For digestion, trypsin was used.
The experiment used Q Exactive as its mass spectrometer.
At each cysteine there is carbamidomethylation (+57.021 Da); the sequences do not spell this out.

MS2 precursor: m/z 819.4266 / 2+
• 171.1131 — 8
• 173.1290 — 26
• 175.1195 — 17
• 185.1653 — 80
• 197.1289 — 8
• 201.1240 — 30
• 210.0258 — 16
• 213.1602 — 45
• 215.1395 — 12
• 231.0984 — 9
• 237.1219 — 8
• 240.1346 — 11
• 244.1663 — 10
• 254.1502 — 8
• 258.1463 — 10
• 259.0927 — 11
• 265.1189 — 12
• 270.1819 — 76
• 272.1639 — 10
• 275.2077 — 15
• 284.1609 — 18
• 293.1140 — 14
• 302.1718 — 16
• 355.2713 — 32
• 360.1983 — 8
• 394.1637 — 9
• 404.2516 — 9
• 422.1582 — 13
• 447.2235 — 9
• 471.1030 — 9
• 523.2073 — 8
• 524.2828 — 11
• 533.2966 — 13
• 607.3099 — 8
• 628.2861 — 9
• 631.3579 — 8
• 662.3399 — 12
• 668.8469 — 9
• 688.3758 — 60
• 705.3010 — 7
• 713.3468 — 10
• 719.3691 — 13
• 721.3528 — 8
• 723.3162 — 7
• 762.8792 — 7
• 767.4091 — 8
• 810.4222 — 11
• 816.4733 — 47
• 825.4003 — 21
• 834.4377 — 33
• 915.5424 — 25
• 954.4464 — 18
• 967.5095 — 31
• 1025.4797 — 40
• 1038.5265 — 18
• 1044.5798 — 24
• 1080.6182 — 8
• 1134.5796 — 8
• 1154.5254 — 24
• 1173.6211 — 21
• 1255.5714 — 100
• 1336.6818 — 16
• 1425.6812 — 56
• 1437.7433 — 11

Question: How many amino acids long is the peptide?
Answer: Number of residues: 15.

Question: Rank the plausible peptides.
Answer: SLTYEQ[Deamidated]VKGTGLANR, probability 0.99

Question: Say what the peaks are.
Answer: 688.3758 [y7]; 816.4733 [y8]; 201.1240 [b2]; 173.1290 [a2]; 915.5424 [y9]; 1044.5798 [y10]; 1173.6211 [y11]; 284.1609 [b3-H2O]; 175.1195 [y1]; 302.1718 [b3]; 1336.6818 [y12]; 422.1582 [YEQ[Deamidated] internal]; 719.3691 [y13^2+]; 1437.7433 [y13]; 810.4222 [precursor-H2O^2+]; 668.8469 [y12^2+]; 447.2235 [b4-H2O]; 394.1637 [TYE internal]; 631.3579 [y6]; 523.2073 [TYEQ[Deamidated] internal]; 360.1983 [y3]; 767.4091 [y14-NH3^2+]; 705.3010 [b6-H2O]; 723.3162 [b6]

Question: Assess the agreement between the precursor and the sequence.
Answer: The theoretical m/z is 819.4283, which gives an error of -2.1 ppm.

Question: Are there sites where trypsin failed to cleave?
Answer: The count is 1, after K8.

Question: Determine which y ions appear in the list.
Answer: y1, y3, y6, y7, y8, y9, y10, y11, y12 and y13.